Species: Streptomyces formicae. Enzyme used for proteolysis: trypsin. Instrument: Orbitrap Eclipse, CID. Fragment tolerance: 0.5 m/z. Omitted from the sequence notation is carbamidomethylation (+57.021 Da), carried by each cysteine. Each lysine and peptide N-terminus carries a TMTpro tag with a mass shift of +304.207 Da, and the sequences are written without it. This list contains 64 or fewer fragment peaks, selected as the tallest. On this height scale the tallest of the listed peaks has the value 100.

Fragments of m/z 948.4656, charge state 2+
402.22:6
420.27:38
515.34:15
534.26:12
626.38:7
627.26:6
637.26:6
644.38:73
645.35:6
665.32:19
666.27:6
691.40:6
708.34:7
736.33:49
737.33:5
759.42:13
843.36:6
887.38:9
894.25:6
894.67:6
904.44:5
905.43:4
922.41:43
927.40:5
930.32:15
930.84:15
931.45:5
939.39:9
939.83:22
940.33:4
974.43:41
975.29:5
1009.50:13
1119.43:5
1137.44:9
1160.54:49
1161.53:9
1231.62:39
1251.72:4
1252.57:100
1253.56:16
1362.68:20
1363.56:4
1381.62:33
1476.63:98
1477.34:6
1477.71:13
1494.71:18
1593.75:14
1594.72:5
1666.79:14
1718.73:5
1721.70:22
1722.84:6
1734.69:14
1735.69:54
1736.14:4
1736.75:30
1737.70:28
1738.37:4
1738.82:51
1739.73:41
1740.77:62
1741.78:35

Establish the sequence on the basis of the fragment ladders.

The precursor's neutral mass is 1894.917 Da, given m/z 948.4656 and charge 2+.

y ladder as read from the C-terminus, with water plus a proton (19.018) as the base:
y(n) 402.22: +383.20 = unidentified residues
y(n) 515.34: +113.12 = L/I
y(n) 644.38: +129.04 = E
y(n) 759.42: +115.04 = D
y(n) 887.38: +127.96 = Q
y(n) 974.43: +87.05 = S
y(n) 1160.54: +186.11 = W
y(n) 1231.62: +71.08 = A
y(n) 1362.68: +131.06 = M
y(n) 1476.63: +113.95 = N
From the last y ion to the intact peptide (MH+): 419.29 = D with the terminal +304.21

b series | from N-terminus | start H+ (1.007):
b1 420.27: +419.26 = D with the terminal +304.21
b2 534.26: +113.99 = N
b3 665.32: +131.06 = M
b4 736.33: +71.01 = A
b5 922.41: +186.08 = W
b6 1009.50: +87.09 = S
b7 1137.44: +127.94 = Q
b8 1252.57: +115.13 = D
b9 1381.62: +129.05 = E
b10 1494.71: +113.09 = L/I
b11 1593.75: +99.04 = V
b12 1721.70: +127.95 = Q
Last b ion to MH+ minus water: 156.21 = R

Match = DNMAWSQDELVQR, mass (calc.) = 1894.917 Da. Telling L from I takes more than these masses.

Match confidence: 99%
Peak identities: y3 +VQR 402.22 | y4 +L 515.34 | y5 +E 644.38 | y6 +D 759.42 | y7 +Q 887.38 | y8 +S 974.43 | y9 +W 1160.54 | y10 +A 1231.62 | y11 +M 1362.68 | y12 +N 1476.63 | b1 +D 420.27 | b2 +N 534.26 | b3 +M 665.32 | b4 +A 736.33 | b5 +W 922.41 | b6 +S 1009.50 | b7 +Q 1137.44 | b8 +D 1252.57 | b9 +E 1381.62 | b10 +L 1494.71 | b11 +V 1593.75 | b12 +Q 1721.70 | y5-H2O 626.38 | b5-H2O 904.44 | b7-H2O 1119.43 | a3 637.26 | a4 708.34 | p-H2O++ 939.39 | y5 iso1 645.35 | b3 iso1 666.27 | b4 iso1 737.33 | y8 iso1 975.29 | y9 iso1 1161.53 | b8 iso1 1253.56 | b11 iso1 1594.72 | b12 iso1 1722.84